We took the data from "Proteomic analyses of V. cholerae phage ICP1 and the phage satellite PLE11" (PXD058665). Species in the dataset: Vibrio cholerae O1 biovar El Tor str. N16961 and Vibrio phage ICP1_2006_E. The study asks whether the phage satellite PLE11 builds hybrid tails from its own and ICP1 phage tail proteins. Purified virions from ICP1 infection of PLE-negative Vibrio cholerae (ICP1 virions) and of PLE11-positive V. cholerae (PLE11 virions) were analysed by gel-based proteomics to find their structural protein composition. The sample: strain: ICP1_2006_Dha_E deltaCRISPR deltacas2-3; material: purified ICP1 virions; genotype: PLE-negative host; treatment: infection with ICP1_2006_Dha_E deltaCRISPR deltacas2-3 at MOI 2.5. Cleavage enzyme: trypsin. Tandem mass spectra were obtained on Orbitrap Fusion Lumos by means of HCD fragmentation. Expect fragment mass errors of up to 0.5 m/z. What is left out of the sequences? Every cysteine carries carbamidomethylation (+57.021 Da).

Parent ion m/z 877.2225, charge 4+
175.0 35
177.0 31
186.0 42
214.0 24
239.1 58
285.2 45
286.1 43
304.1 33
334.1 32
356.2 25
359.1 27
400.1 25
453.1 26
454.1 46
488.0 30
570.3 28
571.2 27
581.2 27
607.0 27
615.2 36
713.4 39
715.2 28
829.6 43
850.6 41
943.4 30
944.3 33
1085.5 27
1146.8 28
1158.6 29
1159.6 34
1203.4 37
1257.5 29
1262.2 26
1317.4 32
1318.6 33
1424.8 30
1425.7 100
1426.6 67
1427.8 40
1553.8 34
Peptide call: ADVANVVGFIDDQQFGEFKPAVGTTALVN[+0.9840]VVKR - doubtful, 30%
Fragment assignments: 175.0 y1; 715.2 y6; 1158.6 y11; 1257.5 y12; 1425.7 y14; 713.4 y14(2+); 1553.8 y15; 850.6 y16(2+); 944.3 y18(2+); 1317.4 y24(2+); 570.3 b6; 285.2 y2-18; 453.1 b5-18; 454.1 b5-17; 1203.4 y22(2+) or b23(2+); 1426.6 y14 isotope